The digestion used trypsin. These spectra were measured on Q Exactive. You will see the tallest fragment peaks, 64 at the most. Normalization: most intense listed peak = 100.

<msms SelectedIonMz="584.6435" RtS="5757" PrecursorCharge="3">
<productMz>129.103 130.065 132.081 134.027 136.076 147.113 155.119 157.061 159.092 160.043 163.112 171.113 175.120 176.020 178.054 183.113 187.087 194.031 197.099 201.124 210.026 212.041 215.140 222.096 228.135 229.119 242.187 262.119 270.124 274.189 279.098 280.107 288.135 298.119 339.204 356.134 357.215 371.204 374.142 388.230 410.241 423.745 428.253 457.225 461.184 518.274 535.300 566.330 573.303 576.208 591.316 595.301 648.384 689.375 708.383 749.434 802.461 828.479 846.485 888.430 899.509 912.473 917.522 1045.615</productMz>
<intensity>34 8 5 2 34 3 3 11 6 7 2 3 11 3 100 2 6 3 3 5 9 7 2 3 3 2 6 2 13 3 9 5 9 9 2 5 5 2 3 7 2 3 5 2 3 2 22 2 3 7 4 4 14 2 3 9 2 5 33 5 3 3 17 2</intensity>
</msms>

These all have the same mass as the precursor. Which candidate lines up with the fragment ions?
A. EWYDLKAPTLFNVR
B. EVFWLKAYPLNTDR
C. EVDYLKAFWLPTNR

It is A, EWYDLKAPTLFNVR.

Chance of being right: 99%
Fragment ions: imm. Y = 136.076, y7 = 846.485, y4 = 535.300, y8 = 917.522, y5 = 648.384, y1 = 175.120, b2-H2O = 298.119, a2 = 288.135, y6 = 749.434, b4-H2O = 576.208, y3 = 388.230, imm. W = 159.092, b7-H2O = 888.430, internal-DLK = 357.215, y7-H2O = 828.479, internal-DLKA = 428.253, y7^2+ = 423.745, internal-PTLFN = 573.303, y8-H2O = 899.509, y2 = 274.189, b3-H2O = 461.184, y3-NH3 = 371.204, y9 = 1045.615, y4-NH3 = 518.274